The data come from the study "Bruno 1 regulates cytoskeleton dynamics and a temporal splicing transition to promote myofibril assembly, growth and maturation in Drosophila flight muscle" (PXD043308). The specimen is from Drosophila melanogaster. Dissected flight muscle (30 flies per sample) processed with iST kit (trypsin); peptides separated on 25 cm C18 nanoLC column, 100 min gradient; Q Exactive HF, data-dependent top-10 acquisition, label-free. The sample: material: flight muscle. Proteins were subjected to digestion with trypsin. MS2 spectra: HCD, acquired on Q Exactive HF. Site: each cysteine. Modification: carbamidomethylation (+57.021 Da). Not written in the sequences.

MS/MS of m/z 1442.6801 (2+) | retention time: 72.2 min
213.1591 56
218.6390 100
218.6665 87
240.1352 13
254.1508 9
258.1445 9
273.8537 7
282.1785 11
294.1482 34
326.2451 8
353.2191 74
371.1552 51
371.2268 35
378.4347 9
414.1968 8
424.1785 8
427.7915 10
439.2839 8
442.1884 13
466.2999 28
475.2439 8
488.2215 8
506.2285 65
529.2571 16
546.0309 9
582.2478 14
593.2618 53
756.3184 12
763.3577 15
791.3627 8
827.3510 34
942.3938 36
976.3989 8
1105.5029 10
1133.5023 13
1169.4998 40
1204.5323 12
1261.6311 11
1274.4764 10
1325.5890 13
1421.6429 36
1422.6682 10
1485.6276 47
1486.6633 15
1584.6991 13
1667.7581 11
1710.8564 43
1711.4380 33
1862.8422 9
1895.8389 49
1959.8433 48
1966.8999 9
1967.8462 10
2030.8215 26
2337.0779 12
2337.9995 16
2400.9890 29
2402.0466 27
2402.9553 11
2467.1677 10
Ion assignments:
* 506.2285 = y4
* 213.1591 = b2
* 593.2618 = y5
* 371.1552 = internal PSAD
* 1959.8433 = y17
* 1485.6276 = y13
* 1169.4998 = y10
* 942.3938 = y8
* 827.3510 = y7
* 294.1482 = y2
* 466.2999 = b5-H2O
* 529.2571 = y5-CH4SO
* 763.3577 = y7-CH4SO
* 1325.5890 = y12
* 442.1884 = internal PSADA
* 1584.6991 = y14
* 756.3184 = y6
* 1667.7581 = y15-CH4SO
* 1966.8999 = y18-CH4SO
* 1862.8422 = y16
* 326.2451 = b3
* 488.2215 = y4-H2O
* 414.1968 = internal NLDA
Possible peptides:
* VIISAPSADAPMFVCGVNLDAYSPDM(+15.99)K: 99%
Mods: oxidation on M26 | Calculated monoisotopic mass: 2883.3493 Da | Backbone bonds with an ion: 14 of 26 | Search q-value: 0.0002 | Protein match: Glyceraldehyde-3-phosphate dehydrogenase 1 (Gapdh1, P07486) | Residues whose order the peaks leave open: V1-I2, S4-A10, M12-F13, G16-V17, N18-L19, P24-D25, M26-K27